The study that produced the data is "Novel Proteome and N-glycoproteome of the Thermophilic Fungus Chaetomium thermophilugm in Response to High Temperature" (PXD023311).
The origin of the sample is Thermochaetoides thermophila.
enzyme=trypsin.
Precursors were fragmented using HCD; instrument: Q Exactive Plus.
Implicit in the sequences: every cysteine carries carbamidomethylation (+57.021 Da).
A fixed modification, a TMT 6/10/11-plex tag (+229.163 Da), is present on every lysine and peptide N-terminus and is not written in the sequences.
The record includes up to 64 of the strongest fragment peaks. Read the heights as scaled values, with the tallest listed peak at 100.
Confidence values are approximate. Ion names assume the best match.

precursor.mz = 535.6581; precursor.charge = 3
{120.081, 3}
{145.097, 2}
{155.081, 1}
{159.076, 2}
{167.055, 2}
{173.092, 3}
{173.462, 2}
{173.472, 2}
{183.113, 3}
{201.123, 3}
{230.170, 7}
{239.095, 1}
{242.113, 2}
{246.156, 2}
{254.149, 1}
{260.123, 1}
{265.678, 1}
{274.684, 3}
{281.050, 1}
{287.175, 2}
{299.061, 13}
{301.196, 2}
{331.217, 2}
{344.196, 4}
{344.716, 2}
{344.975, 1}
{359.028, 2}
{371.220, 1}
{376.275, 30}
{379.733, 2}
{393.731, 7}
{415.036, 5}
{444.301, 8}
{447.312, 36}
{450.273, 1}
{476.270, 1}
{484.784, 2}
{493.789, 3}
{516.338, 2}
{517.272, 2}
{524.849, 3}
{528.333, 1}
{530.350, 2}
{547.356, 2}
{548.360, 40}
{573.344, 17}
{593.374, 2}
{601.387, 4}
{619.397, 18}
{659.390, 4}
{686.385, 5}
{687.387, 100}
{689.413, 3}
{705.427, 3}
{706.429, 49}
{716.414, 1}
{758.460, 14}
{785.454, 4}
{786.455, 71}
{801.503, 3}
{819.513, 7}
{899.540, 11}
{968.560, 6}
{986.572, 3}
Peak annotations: 376.275 = y1+, 447.312 = y2+, 548.360 = y3+, 274.684 = y3++, 619.397 = y4+, 706.429 = y5+, 819.513 = y6+, 331.217 = b1+, 444.301 = b2+, 573.344 = b3+, 687.387 = b4+, 786.455 = b5+, 899.540 = b6+, 986.572 = b7+, 530.350 = y3-H2O+, 265.678 = y3-H2O++, 601.387 = y4-H2O+, 301.196 = y4-H2O++, 344.716 = y5-H2O++, 801.503 = y6-H2O+, 968.560 = b7-H2O+, 659.390 = a4+, 758.460 = a5+, 145.097 = int. AT-CO, 155.081 = int. AT-H2O, 159.076 = int. SA, 173.092 = int. AT, 183.113 = int. LS-H2O, 201.123 = int. LS, 242.113 = int. SAT-H2O, 260.123 = int. SAT, 230.170 = whole tag
Hits:
#1 TLENVLSATAK 99%
Molecular formula: C65[13C]8H127N15[15N]2O22
Precursor error: -1.6 ppm
Explained intensity: 84%
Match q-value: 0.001
Species: Chaetomium thermophilum
Precursor neutral mass: 1603.952 Da
Order not shown by the fragments: none